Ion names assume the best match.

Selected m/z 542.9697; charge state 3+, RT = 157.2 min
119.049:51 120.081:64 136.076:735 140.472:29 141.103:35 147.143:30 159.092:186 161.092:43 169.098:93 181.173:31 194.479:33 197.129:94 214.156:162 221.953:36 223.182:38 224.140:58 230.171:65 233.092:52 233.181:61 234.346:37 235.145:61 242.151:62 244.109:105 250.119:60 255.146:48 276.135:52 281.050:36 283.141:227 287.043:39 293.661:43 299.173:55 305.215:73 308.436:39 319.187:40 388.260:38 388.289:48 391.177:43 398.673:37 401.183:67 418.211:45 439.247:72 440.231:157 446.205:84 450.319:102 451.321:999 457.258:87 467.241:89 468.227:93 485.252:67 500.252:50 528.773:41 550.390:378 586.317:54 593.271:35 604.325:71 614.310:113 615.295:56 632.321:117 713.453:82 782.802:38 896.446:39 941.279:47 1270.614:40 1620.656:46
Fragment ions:
451.321,y1
550.390,y2
713.453,y3
242.151,b2
299.173,b3
485.252,b4
632.321,b5
224.140,b2-H2O
467.241,b4-H2O
468.227,b4-NH3
614.310,b5-H2O
615.295,b5-NH3
896.446,b8-H2O
214.156,a2
457.258,a4
604.325,a5
141.103,internal PA-CO
169.098,internal PA
244.109,internal GW
283.141,internal PAN
391.177,internal GWF
446.205,internal PANY
120.081,F immonium
136.076,Y immonium
159.092,W immonium
305.215,tag ion
Putative peptide: QIGWFPANYVK(tmtpro)
How sure: very strong, 99%
Runners-up: none in contention
Chemical formula: C73[13C]7H116N16[15N]2O18
Calculated mass: 1625.8891 Da
Matched intensity: 68%
Organism: Mus musculus
Neutral mass: 1625.887 Da
Order not fixed by the main ion series: Q1-I2, P6-N8

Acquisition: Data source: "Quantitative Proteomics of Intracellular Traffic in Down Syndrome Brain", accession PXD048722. The material is from Mus musculus. Cortex synaptic (Triton-insoluble) fraction; urea/thiourea extraction, barocycler trypsin digestion, TMTpro 16plex labelling, high-pH reversed-phase fractionation with concatenation; nanoLC C18 on Orbitrap Eclipse with FAIMS (CV -45/-60/-75), HCD MS2. Enzyme: trypsin.